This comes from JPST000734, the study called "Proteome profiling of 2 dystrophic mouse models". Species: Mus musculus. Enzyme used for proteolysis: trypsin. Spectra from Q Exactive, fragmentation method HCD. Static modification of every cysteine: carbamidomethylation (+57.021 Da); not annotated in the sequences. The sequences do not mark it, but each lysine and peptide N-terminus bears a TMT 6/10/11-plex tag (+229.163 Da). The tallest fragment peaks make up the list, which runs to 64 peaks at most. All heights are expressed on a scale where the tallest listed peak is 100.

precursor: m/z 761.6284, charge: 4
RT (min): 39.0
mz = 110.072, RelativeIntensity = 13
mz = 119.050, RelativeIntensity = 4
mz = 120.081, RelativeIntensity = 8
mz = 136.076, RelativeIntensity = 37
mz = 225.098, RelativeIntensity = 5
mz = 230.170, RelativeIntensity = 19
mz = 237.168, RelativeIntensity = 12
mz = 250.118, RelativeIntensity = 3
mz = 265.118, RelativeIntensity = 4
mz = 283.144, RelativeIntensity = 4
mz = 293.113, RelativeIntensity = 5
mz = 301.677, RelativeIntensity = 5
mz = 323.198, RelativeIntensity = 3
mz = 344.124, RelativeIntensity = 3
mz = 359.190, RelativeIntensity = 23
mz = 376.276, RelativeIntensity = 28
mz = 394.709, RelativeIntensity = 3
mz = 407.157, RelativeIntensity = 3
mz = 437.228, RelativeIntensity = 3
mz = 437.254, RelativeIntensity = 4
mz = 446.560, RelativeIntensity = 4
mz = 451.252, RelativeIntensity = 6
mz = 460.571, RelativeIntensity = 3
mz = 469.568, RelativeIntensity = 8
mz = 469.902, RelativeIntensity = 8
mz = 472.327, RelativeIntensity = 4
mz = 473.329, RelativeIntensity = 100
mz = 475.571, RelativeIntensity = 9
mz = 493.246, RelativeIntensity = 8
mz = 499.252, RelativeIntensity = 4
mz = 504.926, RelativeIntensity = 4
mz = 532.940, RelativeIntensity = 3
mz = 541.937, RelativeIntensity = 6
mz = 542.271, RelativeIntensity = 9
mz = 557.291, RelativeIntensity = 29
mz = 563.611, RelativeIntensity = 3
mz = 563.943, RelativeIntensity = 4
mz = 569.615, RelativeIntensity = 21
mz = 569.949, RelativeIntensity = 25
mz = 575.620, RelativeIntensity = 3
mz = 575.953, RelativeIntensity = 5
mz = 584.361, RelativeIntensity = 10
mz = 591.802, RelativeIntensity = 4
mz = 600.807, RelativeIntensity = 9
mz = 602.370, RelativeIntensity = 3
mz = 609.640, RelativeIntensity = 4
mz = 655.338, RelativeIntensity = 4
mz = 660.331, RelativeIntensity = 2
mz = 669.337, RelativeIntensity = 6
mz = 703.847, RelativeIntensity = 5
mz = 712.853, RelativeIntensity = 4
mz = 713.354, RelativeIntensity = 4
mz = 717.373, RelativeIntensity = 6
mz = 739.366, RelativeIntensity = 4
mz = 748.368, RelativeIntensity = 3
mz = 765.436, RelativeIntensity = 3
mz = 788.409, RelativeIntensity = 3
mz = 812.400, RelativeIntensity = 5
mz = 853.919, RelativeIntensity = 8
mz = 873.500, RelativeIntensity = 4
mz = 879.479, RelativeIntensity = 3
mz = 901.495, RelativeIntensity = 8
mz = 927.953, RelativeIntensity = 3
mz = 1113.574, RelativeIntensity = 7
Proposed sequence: TRDDALPDSHSAQTFYENYEPK picked at isotope +1 - 90%
Elemental formula: C128[13C]8H202N32[15N]2O45
Monoisotopic mass: 3041.4772 Da
Bond coverage: 16 of 21
Source protein: Phosphorylase b kinase gamma catalytic chain, skeletal muscle/heart isoform (Phkg1, P07934)
Residues whose order the peaks leave open: T1-D3, P7-D8, F15-E17
Assigned peaks: 376.276 y1, 473.329 y2, 237.168 y2++, 602.370 y3, 765.436 y4, 879.479 y5, 301.677 b3++, 717.373 b4, 359.190 b4++, 788.409 b5, 394.709 b5++, 901.495 b6, 451.252 b6++, 1113.574 b8, 557.291 b8++, 600.807 b9++, 669.337 b10++, 446.560 b10+++, 712.853 b11++, 475.571 b11+++, 748.368 b12++, 499.252 b12+++, 812.400 b13++, 541.937 b13+++, 575.620 b14+++, 584.361 y3-H2O, 591.802 b9-H2O++, 660.331 b10-H2O++, 703.847 b11-H2O++, 739.366 b12-H2O++, 853.919 b14-H2O++, 927.953 b15-NH3++, 873.500 a6, 225.098 int SH, 265.118 int YE-CO, 293.113 int YE, 407.157 int YEN, 110.072 imm. H, 120.081 imm. F, 136.076 imm. Y, 230.170 whole tag, 542.271 b13+++ iso1, 575.953 b14+++ iso1, 713.354 b11++ iso1